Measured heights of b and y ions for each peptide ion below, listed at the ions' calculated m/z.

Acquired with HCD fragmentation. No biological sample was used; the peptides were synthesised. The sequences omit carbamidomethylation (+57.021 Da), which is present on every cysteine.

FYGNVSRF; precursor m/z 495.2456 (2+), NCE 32
BEGIN PEAKS
166.086  1 (y1)
311.139  6 (b2)
322.187  1 (y2)
368.160  2 (b3)
409.219  9 (y3)
421.711  1 (y7²⁺)
482.203  1 (b4)
508.288  6 (y4)
581.272  1 (b5)
622.331  9 (y5)
679.352  100 (y6)
824.405  1 (b7)
842.416  26 (y7)
END PEAKS

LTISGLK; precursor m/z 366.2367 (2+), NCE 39
BEGIN PEAKS
147.113  66 (y1)
215.139  30 (b2)
260.197  23 (y2)
317.218  36 (y3)
404.250  100 (y4)
517.334  26 (y5)
618.382  27 (y6)
END PEAKS

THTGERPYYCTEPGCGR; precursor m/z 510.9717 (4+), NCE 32
BEGIN PEAKS
175.119  3 (y1)
196.589  1 (y3²⁺)
225.100  1 (y4²⁺)
232.140  3 (y2)
239.114  32 (b2)
273.626  40 (y5²⁺)
340.162  6 (b3)
341.667  1 (b6²⁺)
390.193  1 (b7²⁺)
392.171  6 (y3)
397.183  1 (b4)
449.193  24 (y4)
471.725  28 (b8²⁺)
546.245  100 (y5)
553.257  17 (b9²⁺)
633.272  9 (b10²⁺)
675.288  7 (y6)
682.327  2 (b6)
683.796  4 (b11²⁺)
748.317  2 (b12²⁺)
758.327  1 (y12²⁺)
776.336  1 (y7)
779.379  1 (b7)
942.443  1 (b8)
1105.506  1 (b9)
1265.537  1 (b10)
END PEAKS

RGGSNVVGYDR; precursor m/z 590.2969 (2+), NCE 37
BEGIN PEAKS
175.119  100 (y1)
290.146  4 (y2)
335.685  2 (b7²⁺)
358.183  4 (b4)
364.196  1 (b8²⁺)
453.209  3 (y3)
472.226  13 (b5)
510.231  12 (y4)
512.246  2 (y10²⁺)
571.295  22 (b6)
609.299  14 (y5)
670.363  18 (b7)
708.367  7 (y6)
727.385  21 (b8)
822.410  4 (y7)
890.448  9 (b9)
909.442  4 (y8)
966.464  7 (y9)
1005.475  51 (b10)
1023.485  30 (y10)
END PEAKS

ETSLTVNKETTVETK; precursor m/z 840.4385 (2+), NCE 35
BEGIN PEAKS
147.113  44 (y1)
231.098  35 (b2)
248.160  100 (y2)
318.130  28 (b3)
377.203  15 (y3)
431.214  13 (b4)
476.271  10 (y4)
525.277  9 (y9²⁺)
577.319  16 (y5)
625.335  10 (y11²⁺)
678.367  34 (y6)
807.409  45 (y7)
935.504  14 (y8)
1002.510  11 (b9)
1049.547  58 (y9)
1148.616  44 (y10)
1249.663  63 (y11)
END PEAKS

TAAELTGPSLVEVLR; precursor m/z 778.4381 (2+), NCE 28
BEGIN PEAKS
173.092  19 (b2)
175.119  8 (y1)
244.129  19 (b3)
288.203  6 (y2)
373.172  41 (b4)
387.271  4 (y3)
456.779  4 (y8²⁺)
486.256  22 (b5)
516.314  6 (y4)
535.814  4 (y10²⁺)
587.304  13 (b6)
592.356  5 (y11²⁺)
615.382  9 (y5)
644.325  12 (b7)
912.551  67 (y8)
941.494  7 (b10)
969.573  100 (y9)
1070.620  91 (y10)
1183.704  29 (y11)
1312.747  8 (y12)
END PEAKS